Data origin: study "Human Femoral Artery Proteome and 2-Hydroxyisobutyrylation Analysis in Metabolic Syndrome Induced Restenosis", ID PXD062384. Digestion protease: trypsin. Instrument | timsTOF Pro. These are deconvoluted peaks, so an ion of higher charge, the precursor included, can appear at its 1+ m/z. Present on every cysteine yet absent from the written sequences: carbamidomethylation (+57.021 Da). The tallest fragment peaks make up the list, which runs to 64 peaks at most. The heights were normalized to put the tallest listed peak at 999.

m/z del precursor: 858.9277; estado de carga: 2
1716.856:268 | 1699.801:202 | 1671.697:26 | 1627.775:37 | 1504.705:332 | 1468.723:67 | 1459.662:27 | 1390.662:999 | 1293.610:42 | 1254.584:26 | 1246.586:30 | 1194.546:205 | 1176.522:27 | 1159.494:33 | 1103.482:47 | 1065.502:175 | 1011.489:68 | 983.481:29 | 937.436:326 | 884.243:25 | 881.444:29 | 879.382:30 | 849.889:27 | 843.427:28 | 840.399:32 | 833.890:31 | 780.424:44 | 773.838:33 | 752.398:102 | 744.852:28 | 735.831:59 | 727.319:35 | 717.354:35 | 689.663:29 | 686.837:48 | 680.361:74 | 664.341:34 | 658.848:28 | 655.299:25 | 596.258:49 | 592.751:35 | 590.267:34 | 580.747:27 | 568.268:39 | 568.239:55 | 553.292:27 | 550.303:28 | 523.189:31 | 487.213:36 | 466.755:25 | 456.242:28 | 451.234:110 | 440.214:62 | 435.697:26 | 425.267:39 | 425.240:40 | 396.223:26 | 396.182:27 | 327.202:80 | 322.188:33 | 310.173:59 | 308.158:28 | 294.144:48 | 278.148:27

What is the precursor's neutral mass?
It is 1715.841 Da, since (m/z − 1.00728) × 2 gives that value.

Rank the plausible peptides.
1. VINPVEQSDANVEFR (prob. 99%)

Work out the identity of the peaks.
- y12, 1390.662
- y13, 1504.705
- y8, 937.436
- p, 1716.856
- y10, 1194.546
- y9, 1065.502
- y3, 451.234
- b3, 327.202
- internal NPVE, 440.214
- b3-NH3, 310.173
- y12-H2O^2+, 686.837
- b7, 780.424
- y11, 1293.610
- y5, 664.341
- y2, 322.188
- y4, 550.303
- y10-H2O, 1176.522

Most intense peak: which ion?
The ion y12 accounts for m/z 1390.662: the last 12 residues (PVEQSDANVEFR), charge 1+.

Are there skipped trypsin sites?
None.